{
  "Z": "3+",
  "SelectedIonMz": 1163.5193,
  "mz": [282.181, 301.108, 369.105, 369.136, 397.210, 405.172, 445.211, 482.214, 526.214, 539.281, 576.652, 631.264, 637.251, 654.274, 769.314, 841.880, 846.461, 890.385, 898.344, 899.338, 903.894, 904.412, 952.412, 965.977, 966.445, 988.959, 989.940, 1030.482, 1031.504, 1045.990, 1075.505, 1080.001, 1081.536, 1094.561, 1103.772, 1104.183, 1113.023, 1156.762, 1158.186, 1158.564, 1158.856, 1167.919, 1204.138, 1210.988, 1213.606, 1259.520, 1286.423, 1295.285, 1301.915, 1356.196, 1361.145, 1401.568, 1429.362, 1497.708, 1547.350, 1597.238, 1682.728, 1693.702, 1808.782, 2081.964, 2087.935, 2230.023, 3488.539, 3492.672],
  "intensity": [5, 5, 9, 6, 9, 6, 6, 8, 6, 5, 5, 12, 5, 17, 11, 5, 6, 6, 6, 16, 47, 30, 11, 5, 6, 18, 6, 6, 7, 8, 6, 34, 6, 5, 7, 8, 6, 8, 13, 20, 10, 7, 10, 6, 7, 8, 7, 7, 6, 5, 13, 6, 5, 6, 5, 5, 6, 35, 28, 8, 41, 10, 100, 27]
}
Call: AHC[Carbamidomethyl]LSEVEHDTMPADLPAIAADFVEDQEVC[Trioxidation]K (35%)
Peak assignments: y_4 (526.214), y_5 (654.274), y_6 (769.314), y_7 (898.344), y_10 (1259.520), y_12 (1401.568), y_15 (1682.728), y_15++ (841.880), b_3 (369.136), b_4 (482.214), b_15 (1693.702), b_16++ (903.894), b_17++ (952.412), b_19 (2087.935), b_20++ (1080.001), b_21 (2230.023), y_5-NH3 (637.251), b_11-H2O++ (631.264), parent (3488.539), int. LPA (282.181), int. PADL (397.210), int. PAIAAD (539.281)

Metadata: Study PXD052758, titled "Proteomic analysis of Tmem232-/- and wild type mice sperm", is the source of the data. Sample: Mus musculus. The sample: material: sperm from caudal epididymis; time: 8 weeks old; multiplexed genotypes: Tmem232 knockout and wild type. Enzyme: trypsin. Measurements were performed with timsTOF Pro as the instrument. Processing: isotope clusters collapsed and converted to charge 1; other peaks left as measured.